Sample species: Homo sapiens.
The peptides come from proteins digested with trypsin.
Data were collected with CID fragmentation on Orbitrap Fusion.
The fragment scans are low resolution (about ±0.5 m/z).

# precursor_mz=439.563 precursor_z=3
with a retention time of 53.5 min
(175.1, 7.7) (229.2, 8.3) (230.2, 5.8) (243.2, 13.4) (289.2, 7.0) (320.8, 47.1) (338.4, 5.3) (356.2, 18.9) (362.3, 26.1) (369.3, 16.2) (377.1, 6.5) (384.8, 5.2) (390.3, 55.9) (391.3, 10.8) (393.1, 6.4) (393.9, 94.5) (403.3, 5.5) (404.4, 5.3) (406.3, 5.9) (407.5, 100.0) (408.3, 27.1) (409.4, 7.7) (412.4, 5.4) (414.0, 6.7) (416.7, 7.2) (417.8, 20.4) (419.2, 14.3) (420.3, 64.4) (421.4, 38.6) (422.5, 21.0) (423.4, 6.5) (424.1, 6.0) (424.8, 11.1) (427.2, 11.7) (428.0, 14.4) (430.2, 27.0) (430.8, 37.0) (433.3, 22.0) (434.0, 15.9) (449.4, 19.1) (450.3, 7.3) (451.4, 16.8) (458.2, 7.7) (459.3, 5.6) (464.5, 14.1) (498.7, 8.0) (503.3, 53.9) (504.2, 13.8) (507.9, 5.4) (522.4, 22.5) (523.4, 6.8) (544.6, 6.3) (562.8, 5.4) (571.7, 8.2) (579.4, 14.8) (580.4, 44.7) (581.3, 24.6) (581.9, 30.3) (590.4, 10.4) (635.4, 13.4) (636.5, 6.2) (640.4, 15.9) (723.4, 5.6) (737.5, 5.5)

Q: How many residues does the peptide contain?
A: 8 residues in total.

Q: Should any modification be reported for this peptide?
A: Modified: yes (a TMTpro tag on the N-terminus and carbamidomethylation on C2).

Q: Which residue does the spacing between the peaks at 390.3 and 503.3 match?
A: It works out to 113.0, which fits leucine or isoleucine (L/I) (residue mass 113.1).

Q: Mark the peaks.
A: 175.1 y1, 390.3 y3, 503.3 y4, 640.4 y5, 320.8 y5 2+, 737.5 y6, 369.3 y6 2+, 449.4 y7 2+, 420.3 b1, 580.4 b2, 407.5 b4 2+, 464.5 b5 2+, 507.9 b6 2+, 571.7 b7 2+, 391.3 y3 isotope, 504.2 y4 isotope

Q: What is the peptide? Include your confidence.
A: [TMTpro]-DC[Carbamidomethyl]PHISQR - 99%